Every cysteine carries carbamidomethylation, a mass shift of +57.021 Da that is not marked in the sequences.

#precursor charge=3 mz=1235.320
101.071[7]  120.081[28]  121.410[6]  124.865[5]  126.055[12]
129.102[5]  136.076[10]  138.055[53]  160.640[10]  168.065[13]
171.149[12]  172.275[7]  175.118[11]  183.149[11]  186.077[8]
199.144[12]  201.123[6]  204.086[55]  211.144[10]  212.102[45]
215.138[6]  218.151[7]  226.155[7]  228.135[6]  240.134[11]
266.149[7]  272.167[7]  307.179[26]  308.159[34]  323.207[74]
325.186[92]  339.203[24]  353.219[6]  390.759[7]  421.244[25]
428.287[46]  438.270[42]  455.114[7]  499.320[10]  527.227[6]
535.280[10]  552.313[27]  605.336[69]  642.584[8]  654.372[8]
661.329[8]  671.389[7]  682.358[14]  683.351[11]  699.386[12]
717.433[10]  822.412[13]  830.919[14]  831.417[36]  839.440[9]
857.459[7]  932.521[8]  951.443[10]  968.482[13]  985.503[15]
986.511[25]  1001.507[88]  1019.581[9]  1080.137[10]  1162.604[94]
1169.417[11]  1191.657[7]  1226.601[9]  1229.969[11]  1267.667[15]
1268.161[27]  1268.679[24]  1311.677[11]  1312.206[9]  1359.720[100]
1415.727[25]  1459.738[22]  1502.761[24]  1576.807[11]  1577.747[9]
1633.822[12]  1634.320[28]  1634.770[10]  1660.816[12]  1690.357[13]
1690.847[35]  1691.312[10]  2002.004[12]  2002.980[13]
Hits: {"NPILNFSAQPSPLPPKPPFPGPGQYEIVDYLGPR at M+1": "85%", "none of these": "15%"}
Modified residues: none
Calculated mass: 3701.9246 Da
Intensity explained: 63%
Protein: O(6)-methylguanine-induced apoptosis 2 (STPG1, Q5TH74)
Taxon: Homo sapiens
Neutral mass: 3702.938 Da (M+1 peak)
Order not fixed by the main ion series: N1-P2, S7-A8, P10-S11, P12-L13, P14-K16, P17-F19, P20-E26, I27-D29, Y30-G32
Peak identities:
imm. Q	101.07
imm. F	120.08
imm. Y	136.08
y1+	175.12
int PI-CO	183.15
int PI	211.14
b2+	212.10
int PK	226.16
int LN	228.14
y2+	272.17
b3-H2O+	307.18
b3-NH3+	308.16
int PPK	323.21
b3+	325.19
b4-NH3+	421.24
b4+	438.27
b5-NH3+	535.28
b5+	552.31
y5+	605.34
a6+	671.39
b6-NH3+	682.36
b6+	699.39
y15-NH3++	822.41
y15++	830.92
y15++ 13C	831.42
b8-H2O+	839.44
b8+	857.46
y8+	932.52
b9-NH3+	968.48
b9+	985.50
b9+ 13C	986.51
y18++	1001.51
y21++	1162.60
y23++	1267.67
y23++ 13C	1268.16
y25++	1359.72
b14-NH3+	1459.74
y28++	1502.76
y15+	1660.82
y18+	2002.00

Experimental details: The sample analysed here came from Homo sapiens. Conditions of this sample: material: ejaculated spermatozoa. Digest: trypsin. The data were collected using HCD fragmentation.